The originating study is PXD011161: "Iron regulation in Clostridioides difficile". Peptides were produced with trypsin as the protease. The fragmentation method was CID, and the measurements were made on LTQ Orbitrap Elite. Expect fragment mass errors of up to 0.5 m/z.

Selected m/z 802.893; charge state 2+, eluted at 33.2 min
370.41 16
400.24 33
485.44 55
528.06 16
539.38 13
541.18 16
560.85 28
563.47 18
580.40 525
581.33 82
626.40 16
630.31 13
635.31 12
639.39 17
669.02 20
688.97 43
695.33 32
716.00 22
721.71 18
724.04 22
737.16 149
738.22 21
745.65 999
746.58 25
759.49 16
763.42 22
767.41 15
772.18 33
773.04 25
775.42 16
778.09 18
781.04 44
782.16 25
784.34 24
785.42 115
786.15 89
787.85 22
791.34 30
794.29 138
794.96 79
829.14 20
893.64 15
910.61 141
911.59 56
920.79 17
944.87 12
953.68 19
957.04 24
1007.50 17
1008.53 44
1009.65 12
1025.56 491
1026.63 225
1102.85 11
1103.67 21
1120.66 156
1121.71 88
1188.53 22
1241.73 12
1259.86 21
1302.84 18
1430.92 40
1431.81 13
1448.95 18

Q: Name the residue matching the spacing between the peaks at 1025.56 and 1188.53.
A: For a gap of 162.97, the match is tyrosine (Y), with residue mass 163.06.

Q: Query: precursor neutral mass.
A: The m/z less the proton mass (1.00728), all multiplied by 2, is 1603.771 Da.

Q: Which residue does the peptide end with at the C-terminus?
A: Residue: arginine (R).

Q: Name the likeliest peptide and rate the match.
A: {"DNVRPLNTDYNQR": 0.99}

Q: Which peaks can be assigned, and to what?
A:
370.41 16 ?
400.24 33 y(3)-NH3
485.44 55 b(4)
528.06 16 ?
539.38 13 ?
541.18 16 ?
560.85 28 y(9)^2+
563.47 18 ?
580.40 525 y(4)
581.33 82 y(4) M+1
626.40 16 ?
630.31 13 ?
635.31 12 ?
639.39 17 ?
669.02 20 ?
688.97 43 ?
695.33 32 ?
716.00 22 b(12)^2+
721.71 18 ?
724.04 22 ?
737.16 149 ?
738.22 21 ?
745.65 999 y(12)^2+
746.58 25 ?
759.49 16 ?
763.42 22 ?
767.41 15 ?
772.18 33 ?
773.04 25 ?
775.42 16 ?
778.09 18 ?
781.04 44 ?
782.16 25 ?
784.34 24 ?
785.42 115 ?
786.15 89 ?
787.85 22 ?
791.34 30 b(7)-H2O
794.29 138 prec-H2O^2+
794.96 79 ?
829.14 20 ?
893.64 15 ?
910.61 141 y(7) or b(8)
911.59 56 ?
920.79 17 ?
944.87 12 ?
953.68 19 ?
957.04 24 ?
1007.50 17 ?
1008.53 44 b(9)-NH3
1009.65 12 b(9)-NH3 M+1
1025.56 491 b(9)
1026.63 225 b(9) M+1
1102.85 11 ?
1103.67 21 y(9)-NH3
1120.66 156 y(9)
1121.71 88 y(9) M+1
1188.53 22 b(10)
1241.73 12 ?
1259.86 21 y(10)-NH3
1302.84 18 ?
1430.92 40 b(12)
1431.81 13 b(12) M+1
1448.95 18 ?

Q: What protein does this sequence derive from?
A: Penicillin-binding protein 1A (mrcA, A0AAX3GY17), residues 69 to 81; it is shared, with other genes numbering 2.